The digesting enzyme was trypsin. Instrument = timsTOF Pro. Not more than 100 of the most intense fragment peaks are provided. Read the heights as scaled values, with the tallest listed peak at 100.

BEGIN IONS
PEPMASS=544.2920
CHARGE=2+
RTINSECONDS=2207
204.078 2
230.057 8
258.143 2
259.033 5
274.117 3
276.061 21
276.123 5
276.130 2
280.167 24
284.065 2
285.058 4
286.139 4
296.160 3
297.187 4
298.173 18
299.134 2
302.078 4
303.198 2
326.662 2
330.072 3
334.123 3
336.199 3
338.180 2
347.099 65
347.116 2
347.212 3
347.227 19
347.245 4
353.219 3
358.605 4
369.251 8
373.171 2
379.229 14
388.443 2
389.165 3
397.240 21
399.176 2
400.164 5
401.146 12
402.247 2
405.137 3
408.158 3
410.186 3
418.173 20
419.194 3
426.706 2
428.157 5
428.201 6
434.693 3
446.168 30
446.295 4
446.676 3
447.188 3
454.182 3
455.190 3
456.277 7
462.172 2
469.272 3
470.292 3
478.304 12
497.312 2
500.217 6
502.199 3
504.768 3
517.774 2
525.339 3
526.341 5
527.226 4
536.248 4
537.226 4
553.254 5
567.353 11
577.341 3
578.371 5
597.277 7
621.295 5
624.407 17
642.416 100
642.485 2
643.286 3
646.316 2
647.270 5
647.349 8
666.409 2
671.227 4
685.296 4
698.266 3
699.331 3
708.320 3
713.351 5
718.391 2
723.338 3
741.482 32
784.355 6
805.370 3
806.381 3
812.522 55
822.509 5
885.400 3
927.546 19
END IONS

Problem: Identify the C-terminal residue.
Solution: Lysine (K)

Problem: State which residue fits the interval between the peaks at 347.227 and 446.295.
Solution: The observed gap, 99.068, agrees with the residue mass of valine (V), 99.068.

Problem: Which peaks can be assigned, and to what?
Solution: 276.06 b2 | 286.14 int. DAV | 298.17 int. PVT | 347.10 b3 | 347.23 y3 | 397.24 int. VPVT | 418.17 a4 | 428.16 b4-H2O | 446.17 b4 | 446.30 y4 | 525.34 y5-H2O | 527.23 b5-H2O | 624.41 y6-H2O | 642.42 y6 | 723.34 b7-H2O | 741.48 y7 | 812.52 y8 | 927.55 y9

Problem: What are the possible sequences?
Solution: C[Carbamidomethyl]DAVVPVTVK
ID confidence: 99%
Other candidates: none

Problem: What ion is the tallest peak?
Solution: The identity of the m/z 642.416 peak is y6: the last 6 residues (VPVTVK), charge 1+.

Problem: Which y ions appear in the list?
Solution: y3, y4, y6, y7, y8 and y9.

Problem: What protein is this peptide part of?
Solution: Alpha-2-macroglobulin-like (A0A8C1LE88, Cyprinus carpio), residues 491 to 500; number of other genes with the same peptide: 12.

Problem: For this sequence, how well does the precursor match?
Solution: Using the theoretical m/z of 544.2944, one obtains an error of -4.5 ppm.